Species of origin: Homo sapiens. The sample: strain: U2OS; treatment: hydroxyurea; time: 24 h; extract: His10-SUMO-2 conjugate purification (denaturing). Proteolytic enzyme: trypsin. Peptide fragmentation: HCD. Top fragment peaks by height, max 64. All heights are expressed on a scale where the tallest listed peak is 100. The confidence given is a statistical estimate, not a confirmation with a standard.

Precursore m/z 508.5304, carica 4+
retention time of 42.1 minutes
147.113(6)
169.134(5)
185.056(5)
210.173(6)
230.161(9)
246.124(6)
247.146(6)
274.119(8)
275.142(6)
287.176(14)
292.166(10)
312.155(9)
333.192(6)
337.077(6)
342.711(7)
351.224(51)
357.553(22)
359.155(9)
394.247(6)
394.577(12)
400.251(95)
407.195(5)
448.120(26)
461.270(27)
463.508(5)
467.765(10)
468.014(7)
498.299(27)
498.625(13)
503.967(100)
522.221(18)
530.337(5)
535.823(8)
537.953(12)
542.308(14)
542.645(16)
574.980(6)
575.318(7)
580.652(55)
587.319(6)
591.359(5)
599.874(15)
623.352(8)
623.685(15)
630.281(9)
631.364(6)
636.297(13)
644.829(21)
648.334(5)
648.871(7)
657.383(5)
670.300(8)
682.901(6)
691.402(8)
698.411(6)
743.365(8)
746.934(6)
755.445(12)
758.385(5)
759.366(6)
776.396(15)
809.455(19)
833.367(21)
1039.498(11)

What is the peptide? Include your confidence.
YKDDPVDLRLDIERRK [99%]

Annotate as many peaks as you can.
  147.11 y1+
  230.16 y3++
  351.22 y5++
  599.87 y9++
  400.25 y9+++
  657.38 y10++
  755.45 y12++
  503.97 y12+++
  542.31 y13+++
  580.65 y14+++
  623.35 y15+++
  467.77 y15++++
  292.17 b2+
  407.20 b3+
  522.22 b4+
  833.37 b7+
  342.71 y5-NH3++
  591.36 y9-NH3++
  648.87 y10-NH3++
  698.41 y11-NH3++
  746.93 y12-NH3++
  275.14 b2-NH3+
  312.16 int DPV
  359.16 int KDD
  468.01 y15++++ isotope
  542.65 y13+++ isotope
  623.69 y15+++ isotope